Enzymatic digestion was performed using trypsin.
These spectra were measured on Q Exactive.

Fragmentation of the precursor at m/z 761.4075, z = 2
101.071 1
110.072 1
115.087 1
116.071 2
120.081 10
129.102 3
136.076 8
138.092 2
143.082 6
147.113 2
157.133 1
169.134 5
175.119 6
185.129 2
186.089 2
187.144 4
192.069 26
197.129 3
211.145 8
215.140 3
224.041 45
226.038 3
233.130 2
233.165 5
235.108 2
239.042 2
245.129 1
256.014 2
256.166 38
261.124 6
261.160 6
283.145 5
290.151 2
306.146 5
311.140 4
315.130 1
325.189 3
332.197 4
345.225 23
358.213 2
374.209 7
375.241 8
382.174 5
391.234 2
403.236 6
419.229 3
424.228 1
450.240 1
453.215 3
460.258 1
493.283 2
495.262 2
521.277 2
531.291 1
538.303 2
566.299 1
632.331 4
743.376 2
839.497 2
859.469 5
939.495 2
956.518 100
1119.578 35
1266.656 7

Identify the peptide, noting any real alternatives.
* AALFYPVQTADGIR | 0.99

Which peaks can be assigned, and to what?
175.119 (y1), 345.225 (y3), 460.258 (y4), 531.291 (y5), 632.331 (y6), 859.469 (y8), 956.518 (y9), 1119.578 (y10), 1266.656 (y11), 143.082 (b2), 256.166 (b3), 403.236 (b4), 566.299 (b5), 743.376 (y7-NH3), 939.495 (y9-NH3), 115.087 (a2), 375.241 (a4), 538.303 (a5), 157.133 (int(AL-CO)), 169.134 (int(PV-CO)), 185.129 (int(AL)), 197.129 (int(PV)), 233.130 (int(YP-CO)), 233.165 (int(LF-CO)), 261.124 (int(YP)), 261.160 (int(LF)), 283.145 (int(FY-CO)), 311.140 (int(FY)), 325.189 (int(PVQ)), 332.197 (int(ALF)), 424.228 (int(LFY)), 495.262 (int(ALFY)), 521.277 (int(LFYP)), 101.071 (imm Q), 120.081 (imm F), 136.076 (imm Y)

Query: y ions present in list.
y1, y3, y4, y5, y6, y8, y9, y10 and y11.

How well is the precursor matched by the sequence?
Error +1.1 ppm vs. calculated m/z 761.4066.

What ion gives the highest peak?
The peak at m/z 956.518 is assigned to y9, which represents the last 9 residues (PVQTADGIR), charge 1+.